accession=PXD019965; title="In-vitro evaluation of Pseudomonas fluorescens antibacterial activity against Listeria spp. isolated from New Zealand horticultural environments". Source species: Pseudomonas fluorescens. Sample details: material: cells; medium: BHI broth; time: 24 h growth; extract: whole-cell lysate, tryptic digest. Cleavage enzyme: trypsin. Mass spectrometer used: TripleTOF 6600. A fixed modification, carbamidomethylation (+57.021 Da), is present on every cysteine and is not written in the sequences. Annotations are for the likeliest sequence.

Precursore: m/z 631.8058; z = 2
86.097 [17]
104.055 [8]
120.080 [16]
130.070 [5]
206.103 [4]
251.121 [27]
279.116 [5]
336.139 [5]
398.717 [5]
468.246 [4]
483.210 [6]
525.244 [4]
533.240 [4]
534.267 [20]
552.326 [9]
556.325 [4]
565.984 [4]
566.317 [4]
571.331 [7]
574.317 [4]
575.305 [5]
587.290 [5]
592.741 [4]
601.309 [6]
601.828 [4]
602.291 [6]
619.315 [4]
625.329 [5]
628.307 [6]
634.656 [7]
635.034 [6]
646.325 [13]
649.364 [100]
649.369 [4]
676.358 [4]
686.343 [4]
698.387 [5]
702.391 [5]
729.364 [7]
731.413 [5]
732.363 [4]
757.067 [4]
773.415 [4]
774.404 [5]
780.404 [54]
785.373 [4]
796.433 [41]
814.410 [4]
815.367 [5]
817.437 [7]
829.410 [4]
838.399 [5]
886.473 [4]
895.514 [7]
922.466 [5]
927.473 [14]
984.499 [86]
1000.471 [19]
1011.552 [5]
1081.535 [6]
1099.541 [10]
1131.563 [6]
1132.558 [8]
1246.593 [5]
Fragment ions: 984.50 y9 | 780.40 y7 | 251.12 a2 | 534.27 y5 | 120.08 immonium F | 927.47 y8 | 1132.56 y10 isotope | 104.06 immonium M | 1131.56 y10 | 483.21 b4 | 336.14 b3 | 279.12 b2
Best hit: MFGFFVGQAMK
Probability: 0.99
Error: -1.4 ppm; Observed mass: 1261.597 Da; Order not shown by the fragments: F5-V6, G7-K11